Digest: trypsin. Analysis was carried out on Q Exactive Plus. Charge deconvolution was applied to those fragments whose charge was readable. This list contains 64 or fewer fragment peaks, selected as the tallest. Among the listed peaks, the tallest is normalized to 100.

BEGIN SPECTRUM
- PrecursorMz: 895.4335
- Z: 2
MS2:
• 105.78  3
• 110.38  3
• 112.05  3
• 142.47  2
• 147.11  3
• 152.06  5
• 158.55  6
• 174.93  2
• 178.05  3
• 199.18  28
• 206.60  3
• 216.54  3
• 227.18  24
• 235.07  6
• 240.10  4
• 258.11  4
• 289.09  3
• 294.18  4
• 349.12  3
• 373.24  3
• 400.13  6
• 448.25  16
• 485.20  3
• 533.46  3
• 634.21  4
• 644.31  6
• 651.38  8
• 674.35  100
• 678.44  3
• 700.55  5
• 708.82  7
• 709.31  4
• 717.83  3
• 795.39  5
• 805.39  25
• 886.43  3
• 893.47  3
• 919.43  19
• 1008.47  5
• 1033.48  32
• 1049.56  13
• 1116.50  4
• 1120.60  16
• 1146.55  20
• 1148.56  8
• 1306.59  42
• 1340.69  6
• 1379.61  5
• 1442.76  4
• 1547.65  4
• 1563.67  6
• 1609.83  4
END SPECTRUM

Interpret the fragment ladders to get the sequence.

Since the precursor at m/z 895.4335 has charge 2+, its neutral mass is 1788.852 Da.

y ions, from the C-terminus, starting at water plus a proton (19.018):
y1 147.11: +128.09 = K
y2 294.18: +147.07 = F
y4 448.25: +154.07 = a mass that would fit G + P
y6 674.35: +226.10 = a mass that would fit E + P
y7 805.39: +131.04 = M
y8 919.43: +114.04 = N
y9 1033.48: +114.05 = N
y10 1146.55: +113.07 = L/I
y11 1306.59: +160.04 = C(+57.02)
What remains between the final y ion and the whole peptide (MH+)? 483.27 = an open gap

b series (read from the N-terminus; start 1.007, a proton):
b2 227.18: +226.17 = perhaps L/I + L/I
b? 644.31: +417.13 = an open gap
b? 1116.50: +472.19 = an open gap

Joining the ladders at b 227.18 and y 1306.59: 257.10 = a mass that would fit A + W, or C(+57.02) + P, or E + Q

Together the steps give <gap 226.17><gap 257.10>C[+57.0215]LNNM<gap 226.10><gap 154.07>FK, with each open stretch written as its mass. L stands for leucine or isoleucine, which have the same mass.

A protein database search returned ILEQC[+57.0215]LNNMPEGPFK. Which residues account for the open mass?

IL weighs 226.168, for the gap of 226.17.
EQ weighs 257.101, for the gap of 257.10.
PE weighs 226.095, for the gap of 226.10.
GP weighs 154.074, for the gap of 154.07.
Total: 1788.854 Da calculated, 1788.852 Da from the precursor.

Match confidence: 99%
Peaks accounted for: [(147.11, "y1"), (199.18, "a2"), (227.18, "b2"), (240.10, "int EQ-H2O"), (258.11, "int EQ"), (289.09, "int QC[+57.0215]"), (294.18, "y2"), (448.25, "y4"), (644.31, "b5"), (674.35, "y6"), (708.82, "y12-H2O 2+"), (709.31, "y12-NH3 2+"), (717.83, "y12 2+"), (805.39, "y7"), (886.43, "precursor-H2O 2+"), (919.43, "y8"), (1033.48, "y9"), (1116.50, "b9"), (1146.55, "y10"), (1306.59, "y11"), (1563.67, "y13")]